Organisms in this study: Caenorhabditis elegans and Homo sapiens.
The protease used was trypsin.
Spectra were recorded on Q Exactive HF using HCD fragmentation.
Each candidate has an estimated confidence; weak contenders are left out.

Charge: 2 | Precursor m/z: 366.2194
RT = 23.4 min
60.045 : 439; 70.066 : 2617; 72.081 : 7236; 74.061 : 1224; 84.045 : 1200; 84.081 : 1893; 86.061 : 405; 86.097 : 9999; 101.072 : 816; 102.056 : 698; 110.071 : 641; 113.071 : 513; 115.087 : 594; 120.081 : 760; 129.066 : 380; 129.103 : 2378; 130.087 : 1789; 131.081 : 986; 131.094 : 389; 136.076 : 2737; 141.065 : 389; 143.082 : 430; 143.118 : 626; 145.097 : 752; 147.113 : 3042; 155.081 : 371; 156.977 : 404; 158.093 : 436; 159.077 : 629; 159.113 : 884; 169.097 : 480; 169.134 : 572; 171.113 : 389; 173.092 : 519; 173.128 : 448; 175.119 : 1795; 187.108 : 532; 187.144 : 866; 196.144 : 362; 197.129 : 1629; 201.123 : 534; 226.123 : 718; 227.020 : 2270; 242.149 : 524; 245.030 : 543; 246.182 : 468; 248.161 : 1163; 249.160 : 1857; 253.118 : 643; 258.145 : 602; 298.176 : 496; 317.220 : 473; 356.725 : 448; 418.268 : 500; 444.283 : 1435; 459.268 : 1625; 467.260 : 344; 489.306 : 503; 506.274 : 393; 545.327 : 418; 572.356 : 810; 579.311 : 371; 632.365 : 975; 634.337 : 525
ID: VSTPVTK
Est. probability: 0.95
Other candidates: none close
PTMs: none
Calculated mass: 730.4225 Da
Share of listed intensity explained: 38%
Cleavages seen: 5 of 6
Source protein: RRM domain-containing protein (nifk-1, Q22135)
Organism: Caenorhabditis elegans
Residues whose order the peaks leave open: P4-V5
Annotated peaks:
60.045 : 439 immonium S; 70.066 : 2617 immonium P; 72.081 : 7236 immonium V; 74.061 : 1224 immonium T; 84.045 : 1200 unknown; 84.081 : 1893 immonium K-NH3; 86.061 : 405 unknown; 86.097 : 9999 unknown; 101.072 : 816 unknown; 102.056 : 698 unknown; 110.071 : 641 unknown; 113.071 : 513 unknown; 115.087 : 594 unknown; 120.081 : 760 unknown; 129.066 : 380 unknown; 129.103 : 2378 y1-H2O+; 130.087 : 1789 y1-NH3+; 131.081 : 986 unknown; 131.094 : 389 unknown; 136.076 : 2737 unknown; 141.065 : 389 unknown; 143.082 : 430 unknown; 143.118 : 626 unknown; 145.097 : 752 unknown; 147.113 : 3042 y1+; 155.081 : 371 unknown; 156.977 : 404 unknown; 158.093 : 436 unknown; 159.077 : 629 unknown; 159.113 : 884 a2+; 169.097 : 480 b2-H2O+; 169.134 : 572 unknown; 171.113 : 389 unknown; 173.092 : 519 unknown; 173.128 : 448 unknown; 175.119 : 1795 unknown; 187.108 : 532 b2+; 187.144 : 866 unknown; 196.144 : 362 unknown; 197.129 : 1629 unknown; 201.123 : 534 unknown; 226.123 : 718 unknown; 227.020 : 2270 unknown; 242.149 : 524 unknown; 245.030 : 543 unknown; 246.182 : 468 unknown; 248.161 : 1163 y2+; 249.160 : 1857 unknown; 253.118 : 643 unknown; 258.145 : 602 unknown; 298.176 : 496 int. TPV; 317.220 : 473 unknown; 356.725 : 448 unknown; 418.268 : 500 unknown; 444.283 : 1435 y4+; 459.268 : 1625 unknown; 467.260 : 344 unknown; 489.306 : 503 unknown; 506.274 : 393 unknown; 545.327 : 418 y5+; 572.356 : 810 unknown; 579.311 : 371 unknown; 632.365 : 975 y6+; 634.337 : 525 unknown